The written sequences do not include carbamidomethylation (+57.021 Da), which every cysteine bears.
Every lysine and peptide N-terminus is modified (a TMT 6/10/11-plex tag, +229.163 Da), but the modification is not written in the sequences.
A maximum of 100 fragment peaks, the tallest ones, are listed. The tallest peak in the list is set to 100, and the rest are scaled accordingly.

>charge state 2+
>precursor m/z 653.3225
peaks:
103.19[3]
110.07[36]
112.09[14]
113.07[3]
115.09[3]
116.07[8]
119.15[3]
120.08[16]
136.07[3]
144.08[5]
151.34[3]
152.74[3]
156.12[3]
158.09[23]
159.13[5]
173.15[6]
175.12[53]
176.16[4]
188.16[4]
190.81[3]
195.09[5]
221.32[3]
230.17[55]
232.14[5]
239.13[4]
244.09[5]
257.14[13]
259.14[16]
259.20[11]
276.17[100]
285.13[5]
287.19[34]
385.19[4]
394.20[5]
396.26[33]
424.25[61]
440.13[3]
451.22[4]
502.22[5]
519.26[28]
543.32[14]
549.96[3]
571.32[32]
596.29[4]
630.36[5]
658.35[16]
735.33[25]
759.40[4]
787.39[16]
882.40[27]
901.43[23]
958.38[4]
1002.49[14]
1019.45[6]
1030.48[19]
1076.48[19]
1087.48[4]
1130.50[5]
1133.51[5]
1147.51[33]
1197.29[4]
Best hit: GHFSENETR (confidence 0.99)
Theoretical neutral mass: 1304.6312 Da; Precursor mass error: -0.6 ppm; Share of listed intensity explained: 82%; Bond coverage: 8 of 8; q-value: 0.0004; Protein: Serine/threonine-protein kinase 33 (STK33, Q9BYT3); Neutral mass: 1304.630 Da
Marked peaks:
ion	m/z
immonium H	110.07
immonium R-NH3	112.09
immonium F	120.08
y1-NH3	158.09
y1	175.12
intact tag	230.17
internal EN	244.09
internal HF-CO	257.14
y2-NH3	259.14
a1	259.20
y2	276.17
internal HF	285.13
b1	287.19
b5-H2O^2	385.19
b5^2	394.20
a2	396.26
b2	424.25
b6^2	451.22
y4-NH3	502.22
y4	519.26
a3	543.32
b3	571.32
a4	630.36
b4	658.35
y6	735.33
a5	759.40
b5	787.39
y7	882.40
b6	901.43
a7	1002.49
y8	1019.45
b7	1030.48

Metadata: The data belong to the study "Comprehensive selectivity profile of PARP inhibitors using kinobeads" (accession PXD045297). Sampled organism(s): Homo sapiens. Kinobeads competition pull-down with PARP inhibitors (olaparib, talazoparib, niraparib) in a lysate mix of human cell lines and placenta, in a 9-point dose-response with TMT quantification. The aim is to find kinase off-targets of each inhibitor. Lysate mix (HEK293, K-562, placenta, HepG2) incubated with kinobeads and inhibitor dose series (30 uM start, 5-fold dilution); TMT labelled, no offline fractionation, Orbitrap LC-MS/MS. Recorded for this sample: material: lysate mix of HEK293, K-562, HepG2 cells and placenta; method: kinobeads pull-down, TMT labelled. The sample was digested using trypsin.